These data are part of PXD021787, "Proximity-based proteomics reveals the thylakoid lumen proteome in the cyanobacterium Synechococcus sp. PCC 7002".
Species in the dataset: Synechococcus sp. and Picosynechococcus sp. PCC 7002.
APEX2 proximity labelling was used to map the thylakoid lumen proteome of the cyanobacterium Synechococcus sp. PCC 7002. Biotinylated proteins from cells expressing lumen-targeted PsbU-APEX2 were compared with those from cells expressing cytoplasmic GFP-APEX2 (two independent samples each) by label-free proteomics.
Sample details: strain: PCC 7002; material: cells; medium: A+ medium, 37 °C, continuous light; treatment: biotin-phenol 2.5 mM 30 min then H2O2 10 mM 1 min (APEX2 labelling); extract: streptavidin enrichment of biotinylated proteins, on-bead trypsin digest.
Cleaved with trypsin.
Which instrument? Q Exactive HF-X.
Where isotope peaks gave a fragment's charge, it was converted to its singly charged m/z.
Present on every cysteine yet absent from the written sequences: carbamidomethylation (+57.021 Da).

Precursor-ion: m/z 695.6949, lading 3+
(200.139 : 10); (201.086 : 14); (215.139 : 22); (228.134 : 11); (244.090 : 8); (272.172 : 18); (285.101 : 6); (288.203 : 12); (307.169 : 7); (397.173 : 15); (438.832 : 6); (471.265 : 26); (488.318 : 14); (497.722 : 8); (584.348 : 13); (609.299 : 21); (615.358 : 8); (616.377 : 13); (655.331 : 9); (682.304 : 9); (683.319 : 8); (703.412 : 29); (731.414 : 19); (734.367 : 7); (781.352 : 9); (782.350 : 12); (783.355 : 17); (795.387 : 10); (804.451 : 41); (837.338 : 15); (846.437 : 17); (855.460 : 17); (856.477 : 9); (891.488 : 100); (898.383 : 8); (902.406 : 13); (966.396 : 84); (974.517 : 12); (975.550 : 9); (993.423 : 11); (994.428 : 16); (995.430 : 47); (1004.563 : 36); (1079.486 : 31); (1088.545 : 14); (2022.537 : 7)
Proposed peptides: {"QVADLQQTLNQDFLAQPR": "99%"}
Modifications: none; Elemental formula: C90H145N27O30; Monoisotopic mass: 2084.0651 Da; Error: -1.1 ppm; Matched intensity: 19%; Cleavages seen: 9 of 17; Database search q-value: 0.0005; Protein match: Polyketide synthase (SYNPCC7002_A1173, A0ACD6B8F3); Location: 1171-1188; Order taken from the database: Q1-V2, A3-Q6, Q7-L9, A15-Q16, P17-R18
Fragment annotation: y2 at 272.17, y4 at 471.27, y5 at 584.35, y6 at 731.41, y7 at 846.44, y8 at 974.52, y9 at 1088.55, b2 at 228.13, b6 at 655.33, b4-17 at 397.17, a2 at 200.14